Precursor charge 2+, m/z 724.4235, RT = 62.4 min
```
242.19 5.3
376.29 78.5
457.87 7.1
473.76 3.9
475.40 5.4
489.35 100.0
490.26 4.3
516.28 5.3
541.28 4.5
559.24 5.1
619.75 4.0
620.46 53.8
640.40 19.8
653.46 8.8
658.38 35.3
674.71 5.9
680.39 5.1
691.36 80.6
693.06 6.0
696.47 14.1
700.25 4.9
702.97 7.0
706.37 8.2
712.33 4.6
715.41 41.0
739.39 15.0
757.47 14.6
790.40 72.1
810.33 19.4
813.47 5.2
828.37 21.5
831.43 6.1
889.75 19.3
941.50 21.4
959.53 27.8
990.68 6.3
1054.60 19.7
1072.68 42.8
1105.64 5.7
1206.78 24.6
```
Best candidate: IQTDTVVAMLK(tmt)
Confidence: almost certain, 99%
Could also be: none found
Mods: a TMT 6/10/11-plex tag on K11 | Precursor mass error: +0.4 ppm | From protein: Porphobilinogen deaminase (Hmbs, P22907) | Protein positions: 33-43 | Taxon: Mus musculus
Fragment assignments:
y1: 376.29
y2: 489.35
y3: 620.46
y4: 691.36
y5: 790.40
y6: 889.75
y7: 990.68
y8: 1105.64
y9: 1206.78
b2: 242.19
b5: 559.24
b6: 658.38
b7: 757.47
b8: 828.37
b9: 959.53
b10: 1072.68
b5-H2O: 541.28
b6-H2O: 640.40
b7-H2O: 739.39
b8-H2O: 810.33
b9-H2O: 941.50
b10-H2O: 1054.60
p-H2O^2: 715.41
y2 M+1: 490.26

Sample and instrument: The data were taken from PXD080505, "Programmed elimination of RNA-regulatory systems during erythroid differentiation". The study's record names Homo sapiens and Mus musculus. Recorded for this sample: material: sorted blood reticulocytes; method: TMT multiplexed, SPS-MS3 with FAIMS; fraction: BPRP fraction 06. Enzyme: trypsin. Fragmentation used: CID. Fragment m/z values are accurate only to about 0.5.